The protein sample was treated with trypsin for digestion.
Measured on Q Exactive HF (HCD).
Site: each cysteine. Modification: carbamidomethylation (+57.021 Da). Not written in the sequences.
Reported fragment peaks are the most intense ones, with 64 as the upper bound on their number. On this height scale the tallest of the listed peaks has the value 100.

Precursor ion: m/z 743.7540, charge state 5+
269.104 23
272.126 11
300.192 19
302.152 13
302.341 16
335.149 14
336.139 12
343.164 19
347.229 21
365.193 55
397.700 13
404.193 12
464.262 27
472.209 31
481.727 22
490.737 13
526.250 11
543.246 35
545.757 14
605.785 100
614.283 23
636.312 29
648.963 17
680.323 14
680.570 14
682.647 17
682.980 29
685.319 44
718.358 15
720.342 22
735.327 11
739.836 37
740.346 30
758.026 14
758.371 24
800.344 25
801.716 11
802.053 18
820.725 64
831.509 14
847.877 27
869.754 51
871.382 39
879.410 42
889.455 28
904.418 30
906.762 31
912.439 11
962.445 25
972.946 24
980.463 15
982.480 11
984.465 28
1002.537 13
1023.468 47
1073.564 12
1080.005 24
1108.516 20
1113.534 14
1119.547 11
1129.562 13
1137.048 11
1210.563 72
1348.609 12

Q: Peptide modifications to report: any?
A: No modifications to list.

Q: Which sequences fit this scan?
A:
1) INHVGDWGTQFGMLITHLTDMHPEIADAAAHCR	99%

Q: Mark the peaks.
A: 335.15 is y2; 472.21 is y3; 543.25 is y4; 272.13 is y4^2; 614.28 is y5; 685.32 is y6; 343.16 is y6^2; 800.34 is y7; 871.38 is y8; 984.47 is y9; 1210.56 is y11; 605.79 is y11^2; 404.19 is y11^3; 739.84 is y13^2; 847.88 is y15^2; 904.42 is y16^2; 972.95 is y17^2; 648.96 is y17^3; 1023.47 is y18^2; 682.65 is y18^3; 1080.01 is y19^2; 720.34 is y19^3; 801.72 is y21^3; 820.73 is y22^3; 869.75 is y23^3; 912.44 is y24^3; 365.19 is b3; 464.26 is b4; 636.31 is b6; 879.41 is b8; 980.46 is b9; 490.74 is b9^2; 1108.52 is b10; 962.45 is b9-18; 481.73 is b9-18^2; 545.76 is b10-18^2; 740.35 is precursor-17^5; 302.15 is int. GML; 336.14 is int. FGM; 526.25 is int. PEIAD; 682.98 is y18^3 isotope; 802.05 is y21^3 isotope

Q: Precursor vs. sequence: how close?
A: theoretical_mz=743.7531; error=+1.2 ppm.

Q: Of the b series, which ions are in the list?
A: b3, b4, b6, b8, b9 and b10.

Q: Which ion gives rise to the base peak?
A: At m/z 605.785: y11^2, corresponding to the last 11 residues (PEIADAAAHCR), charge 2+.

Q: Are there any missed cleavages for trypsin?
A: No missed sites.